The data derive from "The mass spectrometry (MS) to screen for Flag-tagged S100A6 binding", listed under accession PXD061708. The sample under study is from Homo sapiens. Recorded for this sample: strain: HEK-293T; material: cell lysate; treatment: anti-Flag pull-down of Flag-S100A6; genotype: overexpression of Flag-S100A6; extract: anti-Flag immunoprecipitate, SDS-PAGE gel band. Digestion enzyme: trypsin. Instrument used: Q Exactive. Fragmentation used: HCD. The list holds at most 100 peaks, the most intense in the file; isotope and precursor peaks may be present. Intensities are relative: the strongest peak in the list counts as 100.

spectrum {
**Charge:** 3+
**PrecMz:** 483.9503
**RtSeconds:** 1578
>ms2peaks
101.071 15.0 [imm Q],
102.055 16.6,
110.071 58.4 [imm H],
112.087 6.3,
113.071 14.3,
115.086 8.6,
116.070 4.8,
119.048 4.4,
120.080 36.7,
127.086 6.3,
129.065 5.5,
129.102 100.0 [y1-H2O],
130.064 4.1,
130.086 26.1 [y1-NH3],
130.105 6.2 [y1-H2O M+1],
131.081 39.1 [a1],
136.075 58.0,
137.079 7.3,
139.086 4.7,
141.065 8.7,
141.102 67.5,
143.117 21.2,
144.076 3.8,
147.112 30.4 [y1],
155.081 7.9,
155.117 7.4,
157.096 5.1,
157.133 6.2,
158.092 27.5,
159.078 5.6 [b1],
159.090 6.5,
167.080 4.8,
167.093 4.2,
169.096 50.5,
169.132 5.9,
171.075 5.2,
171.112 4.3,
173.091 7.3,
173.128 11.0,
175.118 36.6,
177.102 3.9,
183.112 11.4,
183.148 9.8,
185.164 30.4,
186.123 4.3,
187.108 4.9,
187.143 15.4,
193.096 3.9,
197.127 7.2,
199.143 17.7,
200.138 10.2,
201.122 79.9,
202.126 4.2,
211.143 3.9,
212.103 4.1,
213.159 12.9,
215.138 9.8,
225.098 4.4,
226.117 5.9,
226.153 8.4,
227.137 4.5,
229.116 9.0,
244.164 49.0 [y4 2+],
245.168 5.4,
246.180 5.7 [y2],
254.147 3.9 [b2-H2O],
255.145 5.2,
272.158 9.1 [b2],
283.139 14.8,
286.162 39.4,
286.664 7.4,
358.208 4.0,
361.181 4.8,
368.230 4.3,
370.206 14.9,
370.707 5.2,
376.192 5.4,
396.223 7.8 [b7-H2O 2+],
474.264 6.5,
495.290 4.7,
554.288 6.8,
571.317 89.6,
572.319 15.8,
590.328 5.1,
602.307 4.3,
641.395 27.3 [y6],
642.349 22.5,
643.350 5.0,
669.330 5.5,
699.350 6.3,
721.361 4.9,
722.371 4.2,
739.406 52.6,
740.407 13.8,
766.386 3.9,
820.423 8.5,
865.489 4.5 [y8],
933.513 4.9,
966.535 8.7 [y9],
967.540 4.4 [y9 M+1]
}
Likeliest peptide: [Carbamidomethyl]-TIVITSHPGQIVK
Confidence: fair, 75%